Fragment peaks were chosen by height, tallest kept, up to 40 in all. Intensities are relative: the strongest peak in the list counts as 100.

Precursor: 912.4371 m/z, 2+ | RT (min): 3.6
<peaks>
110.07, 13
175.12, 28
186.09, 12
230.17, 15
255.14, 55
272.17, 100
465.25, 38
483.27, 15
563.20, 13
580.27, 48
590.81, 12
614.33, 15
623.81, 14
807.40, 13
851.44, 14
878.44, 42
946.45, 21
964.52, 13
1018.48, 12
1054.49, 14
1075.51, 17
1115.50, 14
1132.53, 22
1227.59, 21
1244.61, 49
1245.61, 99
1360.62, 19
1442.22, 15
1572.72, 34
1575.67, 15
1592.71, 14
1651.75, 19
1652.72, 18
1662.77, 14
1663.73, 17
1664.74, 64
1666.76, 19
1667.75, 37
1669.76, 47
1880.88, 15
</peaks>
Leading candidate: [TMTpro]-C[Carbamidomethyl]DIGGALGQSC[Carbamidomethyl]EPR (0.90)
Elemental formula: C67[13C]7H123N21[15N]2O26S2
Monoisotopic mass: 1822.8627 Da
Mass error: -1.6 ppm
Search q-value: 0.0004
From protein: Laminin subunit alpha-5 (LAMA5, O15230)
Organism: Homo sapiens
Annotated peaks: y2 272.17, b10-H2O 1245.61, y2-NH3 255.14, y12 1244.61, b2 580.27, b6 878.44, b1 465.25, y1 175.12, y12-NH3 1227.59, y8 946.45, b5 807.40, int GQ 186.09

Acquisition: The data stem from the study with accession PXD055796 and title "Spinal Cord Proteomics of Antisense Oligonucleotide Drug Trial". The biological material was derived from Homo sapiens. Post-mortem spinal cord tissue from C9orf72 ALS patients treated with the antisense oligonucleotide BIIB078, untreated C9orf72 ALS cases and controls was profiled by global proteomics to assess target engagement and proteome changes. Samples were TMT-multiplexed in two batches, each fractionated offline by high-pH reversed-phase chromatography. The sample: run type: fraction series; material: spinal cord tissue; extract: high-pH reversed-phase peptide fraction; fraction: 58. Protease used: trypsin. Spectra from Orbitrap Astral, fragmentation method HCD.